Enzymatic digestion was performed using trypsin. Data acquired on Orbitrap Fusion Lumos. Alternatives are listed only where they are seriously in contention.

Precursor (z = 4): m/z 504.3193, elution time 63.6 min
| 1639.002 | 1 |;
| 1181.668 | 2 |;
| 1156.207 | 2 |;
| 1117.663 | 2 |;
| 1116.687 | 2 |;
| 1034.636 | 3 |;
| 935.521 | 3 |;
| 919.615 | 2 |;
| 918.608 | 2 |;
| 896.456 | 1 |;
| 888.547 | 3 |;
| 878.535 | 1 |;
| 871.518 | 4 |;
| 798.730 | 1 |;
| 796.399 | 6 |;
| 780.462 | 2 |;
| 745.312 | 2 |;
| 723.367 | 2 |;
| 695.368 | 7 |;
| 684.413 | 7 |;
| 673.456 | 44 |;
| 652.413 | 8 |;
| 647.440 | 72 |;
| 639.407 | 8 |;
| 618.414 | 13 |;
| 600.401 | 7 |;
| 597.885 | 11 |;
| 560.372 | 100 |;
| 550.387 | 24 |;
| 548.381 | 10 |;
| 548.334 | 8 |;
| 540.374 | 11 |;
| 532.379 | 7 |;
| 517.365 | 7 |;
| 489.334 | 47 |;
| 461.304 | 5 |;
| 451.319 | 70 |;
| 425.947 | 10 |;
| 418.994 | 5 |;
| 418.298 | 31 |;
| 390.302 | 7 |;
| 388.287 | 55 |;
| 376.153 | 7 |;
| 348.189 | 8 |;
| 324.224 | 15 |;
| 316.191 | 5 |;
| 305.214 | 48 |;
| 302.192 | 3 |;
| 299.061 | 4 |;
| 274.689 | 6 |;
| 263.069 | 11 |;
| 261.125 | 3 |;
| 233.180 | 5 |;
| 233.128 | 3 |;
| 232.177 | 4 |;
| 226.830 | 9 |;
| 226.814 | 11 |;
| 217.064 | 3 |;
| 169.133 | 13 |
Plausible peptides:
1. (tmtpro)-IAALM(ox)DK(tmtpro)PVK(tmtpro) (confidence 99%)
Modifications: a TMTpro tag on the N-terminus, oxidation on M5, a TMTpro tag on K7 and a TMTpro tag on K10 | Formula: C73[13C]21H163N15[15N]6O23S | Monoisotopic mass: 2013.2478 Da | Mass error: +0.1 ppm | Matched intensity: 69% | Bond coverage: 9 of 9 | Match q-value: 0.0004 | Precursor neutral mass: 2013.248 Da | Residues the ladder does not order: none
Assigned peaks:
  560.372 b3
  647.440 y3
  451.319 y1
  305.214 tag ion
  489.334 b2
  673.456 b4
  418.298 b1
  550.387 y2
  324.224 y3^2
  597.885 y5^2
  263.069 int(M(ox)D)
  540.374 y4^2
  548.334 int(DK(tmtpro))
  376.153 int(LM(ox)D)
  684.413 b7^2
  695.368 int(M(ox)DK(tmtpro))
  532.379 a3
  390.302 a1
  871.518 b6-CH4SO
  935.521 b6
  261.125 int(LM(ox))